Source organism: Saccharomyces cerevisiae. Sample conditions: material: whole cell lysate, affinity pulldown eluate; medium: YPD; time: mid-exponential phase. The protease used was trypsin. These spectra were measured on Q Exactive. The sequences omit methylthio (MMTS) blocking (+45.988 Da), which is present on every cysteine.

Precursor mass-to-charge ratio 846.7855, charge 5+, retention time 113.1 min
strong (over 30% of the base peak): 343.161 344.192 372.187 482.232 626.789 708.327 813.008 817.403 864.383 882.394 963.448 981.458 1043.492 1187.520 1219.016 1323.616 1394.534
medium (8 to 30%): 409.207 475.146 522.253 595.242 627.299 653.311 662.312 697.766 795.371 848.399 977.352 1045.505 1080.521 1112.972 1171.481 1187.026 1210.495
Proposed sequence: NDIHDLSSVVGDAVSQGVPDM[Oxidation]DGQTTDSSKDPEPNSEDKK
Confidence: probable, 90%
Modifications: oxidation on M21
Elemental formula: C171H273N49O74S
Monoisotopic mass: 4228.8826 Da
Error: +2.0 ppm
Cleavages seen: 13 of 39
From protein: Uncharacterized endoplasmic reticulum membrane protein YJR015W (YJR015W, P47090)
Protein positions: 26-65
Taxon: Saccharomyces cerevisiae
Neutral mass: 4228.891 Da
Residues the ladder does not order: N1-I3, H4-D5, G11-D12, V14-V18, P19-D20, M21-D31, P32-E33, P34-K40
Identified fragments:
ion	m/z
b3	343.161
internal VSQG	372.187
y7(2+)	409.207
internal PDM[Oxidation]D	475.146
b9-H2O(2+)	482.232
y9(2+)	522.253
b5	595.242
b12(2+)	626.789
b13-H2O(2+)	653.311
b13(2+)	662.312
b6	708.327
b7	795.371
y22(3+)	813.008
y7	817.403
b8-H2O	864.383
b8	882.394
b9-H2O	963.448
b9	981.458
y9	1043.492
b10	1080.521
y20(2+)	1112.972
y22-NH3(2+)	1210.495
y22(2+)	1219.016
b13	1323.616